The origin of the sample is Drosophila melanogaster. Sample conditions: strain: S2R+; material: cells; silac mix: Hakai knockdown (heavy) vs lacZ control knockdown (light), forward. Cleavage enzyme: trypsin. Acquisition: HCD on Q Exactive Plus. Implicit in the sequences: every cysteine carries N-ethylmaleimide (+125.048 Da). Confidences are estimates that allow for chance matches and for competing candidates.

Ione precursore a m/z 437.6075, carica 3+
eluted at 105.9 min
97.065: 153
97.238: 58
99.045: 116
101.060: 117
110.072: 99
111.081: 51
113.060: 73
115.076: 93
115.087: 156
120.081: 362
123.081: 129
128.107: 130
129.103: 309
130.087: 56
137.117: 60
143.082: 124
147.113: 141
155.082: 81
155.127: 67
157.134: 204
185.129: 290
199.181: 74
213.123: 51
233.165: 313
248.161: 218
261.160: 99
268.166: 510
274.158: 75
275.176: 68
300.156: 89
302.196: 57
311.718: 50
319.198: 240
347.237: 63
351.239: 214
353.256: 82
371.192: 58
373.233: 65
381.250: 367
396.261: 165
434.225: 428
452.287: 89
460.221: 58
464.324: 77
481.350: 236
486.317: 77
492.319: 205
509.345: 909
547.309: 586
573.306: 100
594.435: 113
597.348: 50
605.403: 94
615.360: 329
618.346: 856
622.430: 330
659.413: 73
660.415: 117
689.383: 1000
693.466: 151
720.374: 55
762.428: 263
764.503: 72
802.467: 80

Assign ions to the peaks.
147.113 -> y1 +K | 248.161 -> y2 +T | 319.198 -> y3 +A | 434.225 -> y4 +D | 547.309 -> y5 +L | 274.158 -> y5^2+ | 618.346 -> y6 +A | 689.383 -> y7 +A | 802.467 -> y8 +L | 396.261 -> b4 | 509.345 -> b5 +L | 622.430 -> b6 +L | 311.718 -> b6^2+ | 693.466 -> b7 +A | 347.237 -> b7^2+ | 764.503 -> b8 +A | 129.103 -> y1-18 | 130.087 -> y1-17 | 492.319 -> b5-17 | 605.403 -> b6-17 | 481.350 -> a5 | 594.435 -> a6 | 115.087 -> AA-28 internal | 143.082 -> AA internal | 155.082 -> PG internal | 157.134 -> LA-28 internal | 185.129 -> LA internal | 268.166 -> IPG internal | 300.156 -> ALD internal | 371.192 -> AALD internal | 381.250 -> IPGL internal | 452.287 -> PGLLA internal

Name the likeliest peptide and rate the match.
KIPGLLAALDATK - very strong, 99%

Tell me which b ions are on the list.
b4, b5, b6, b7 and b8.

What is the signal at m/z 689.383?
The annotation at m/z 689.383 is y7, which stands for the last 7 residues (AALDATK), charge 1+.

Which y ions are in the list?
y1, y2, y3, y4, y5, y6, y7 and y8.